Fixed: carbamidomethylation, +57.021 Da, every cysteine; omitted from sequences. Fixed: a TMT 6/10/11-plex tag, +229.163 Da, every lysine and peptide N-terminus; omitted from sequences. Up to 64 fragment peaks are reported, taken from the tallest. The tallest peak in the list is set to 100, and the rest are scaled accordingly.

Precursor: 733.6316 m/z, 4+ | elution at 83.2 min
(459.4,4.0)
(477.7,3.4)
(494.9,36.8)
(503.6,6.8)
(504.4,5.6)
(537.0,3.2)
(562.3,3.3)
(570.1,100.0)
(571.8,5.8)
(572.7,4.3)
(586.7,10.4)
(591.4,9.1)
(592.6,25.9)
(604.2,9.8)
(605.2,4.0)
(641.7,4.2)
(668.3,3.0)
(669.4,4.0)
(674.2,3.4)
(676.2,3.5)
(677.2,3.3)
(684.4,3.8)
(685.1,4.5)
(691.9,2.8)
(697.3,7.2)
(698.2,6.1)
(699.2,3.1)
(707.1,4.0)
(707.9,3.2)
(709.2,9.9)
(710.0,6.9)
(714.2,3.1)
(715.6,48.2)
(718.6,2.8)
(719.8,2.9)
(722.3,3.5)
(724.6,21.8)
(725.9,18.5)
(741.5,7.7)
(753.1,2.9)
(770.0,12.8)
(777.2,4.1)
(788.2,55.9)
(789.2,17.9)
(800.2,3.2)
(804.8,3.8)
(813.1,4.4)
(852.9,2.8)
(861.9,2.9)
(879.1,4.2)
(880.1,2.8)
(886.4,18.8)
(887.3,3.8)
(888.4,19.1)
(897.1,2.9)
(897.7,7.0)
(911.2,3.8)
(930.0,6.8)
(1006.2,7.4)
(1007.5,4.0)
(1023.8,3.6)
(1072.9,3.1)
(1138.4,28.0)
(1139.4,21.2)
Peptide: TGSEPSPPQGGGSLGPSAPPEEIWVLR
Confidence: 0.90
Modified residues: only the fixed ones
Monoisotopic mass: 2930.4977 Da
Precursor mass error: -0.1 ppm
Explained intensity: 43%
Bonds covered: 5 of 26
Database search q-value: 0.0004
Taxon: Mus musculus
Measured neutral mass: 2930.497 Da
Stretches of unproven order: T1-E4, P5-S6, P7-L14, P16-A18, P19-R27
Explained peaks:
y(9)^2 570.1
b(4) 604.2
y(13)^2 725.9
b(15)^2 770.0
b(6) 788.2
b(6)+i 789.2
b(18)-18^2 888.4
y(9) 1138.4
y(9)+i 1139.4

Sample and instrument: Derived from Mus musculus. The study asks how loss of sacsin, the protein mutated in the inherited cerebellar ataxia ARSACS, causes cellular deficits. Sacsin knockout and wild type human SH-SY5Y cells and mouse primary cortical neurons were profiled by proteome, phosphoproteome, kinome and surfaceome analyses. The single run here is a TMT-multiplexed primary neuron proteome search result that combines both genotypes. Enzyme used for proteolysis: trypsin. MS/MS fragmentation: CID. The fragment scans are low resolution (about ±0.5 m/z).